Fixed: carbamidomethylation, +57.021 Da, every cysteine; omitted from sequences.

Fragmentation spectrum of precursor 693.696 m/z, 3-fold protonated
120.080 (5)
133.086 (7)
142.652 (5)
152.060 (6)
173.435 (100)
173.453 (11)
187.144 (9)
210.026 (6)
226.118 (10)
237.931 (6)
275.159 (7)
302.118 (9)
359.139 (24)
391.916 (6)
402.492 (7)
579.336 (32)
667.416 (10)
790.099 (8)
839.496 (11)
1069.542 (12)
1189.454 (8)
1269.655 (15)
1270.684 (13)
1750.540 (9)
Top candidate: [Acetyl]-MQGLPAGLSLDDFIPGHLR (strong, 90%)
Monoisotopic mass: 2078.0619 Da
Share of listed intensity explained: 35%
Bond coverage: 6 of 18
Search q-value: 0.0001
Neutral mass: 2078.066 Da
Residues whose order the peaks leave open: M1-Q2, L4-L8, S9-L10, F13-I14, P15-R19
Peak labels:
120.080 (5) [imm F]
133.086 (7) [?]
142.652 (5) [?]
152.060 (6) [?]
173.435 (100) [?]
173.453 (11) [?]
187.144 (9) [?]
210.026 (6) [?]
226.118 (10) [PAG internal]
237.931 (6) [?]
275.159 (7) [?]
302.118 (9) [b2]
359.139 (24) [b3]
391.916 (6) [?]
402.492 (7) [?]
579.336 (32) [y5]
667.416 (10) [?]
790.099 (8) [?]
839.496 (11) [y7]
1069.542 (12) [y9]
1189.454 (8) [?]
1269.655 (15) [y11]
1270.684 (13) [?]
1750.540 (9) [?]

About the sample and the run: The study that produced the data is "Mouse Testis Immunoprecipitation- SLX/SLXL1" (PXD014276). The analysed material came from Mus musculus. Immunoprecipitation of SLX/SLXL1 from mouse testis lysate followed by mass spectrometry. Testes from wild type, Slx knockout, Slxl1 knockout and double knockout males were compared to identify interacting proteins. The sample: material: testis lysate; treatment: SLX/SLXL1 antibody immunoprecipitation. The protease used was trypsin. Fragmentation was carried out by HCD.